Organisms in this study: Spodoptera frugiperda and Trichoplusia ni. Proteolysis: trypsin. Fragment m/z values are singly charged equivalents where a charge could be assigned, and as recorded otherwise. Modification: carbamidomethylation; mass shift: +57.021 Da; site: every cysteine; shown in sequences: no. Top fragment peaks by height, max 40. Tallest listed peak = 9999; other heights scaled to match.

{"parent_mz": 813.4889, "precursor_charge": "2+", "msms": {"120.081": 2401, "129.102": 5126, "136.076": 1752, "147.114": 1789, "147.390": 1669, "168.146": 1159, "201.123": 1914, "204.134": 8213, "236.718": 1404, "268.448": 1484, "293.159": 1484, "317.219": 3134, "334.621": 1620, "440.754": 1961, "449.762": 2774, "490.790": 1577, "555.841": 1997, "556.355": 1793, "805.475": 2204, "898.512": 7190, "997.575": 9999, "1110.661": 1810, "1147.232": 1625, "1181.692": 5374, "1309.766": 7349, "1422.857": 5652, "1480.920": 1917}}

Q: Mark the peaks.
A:
- 147.114: y1 +K
- 204.134: y2 +G
- 317.219: y3 +L
- 898.512: b8
- 449.762: b8++
- 997.575: b9 +V
- 1110.661: b10 +L
- 555.841: b10++
- 1181.692: b11 +A
- 1309.766: b12 +Q
- 1422.857: b13 +L
- 129.102: y1-H2O
- 440.754: b8-H2O++
- 201.123: int TV

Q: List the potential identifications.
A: RAQITLNTVLAQLGK
Assignment confidence: 0.99

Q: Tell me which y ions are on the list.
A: y1, y2 and y3.

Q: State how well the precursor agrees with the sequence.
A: Theoretical m/z = 813.4885, thus error = +0.5 ppm.

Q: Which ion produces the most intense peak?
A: m/z 997.575 is due to b9, that is, the first 9 residues (RAQITLNTV), charge 1+.

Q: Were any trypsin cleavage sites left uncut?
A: Cleavage did not occur after R1; the total is 1.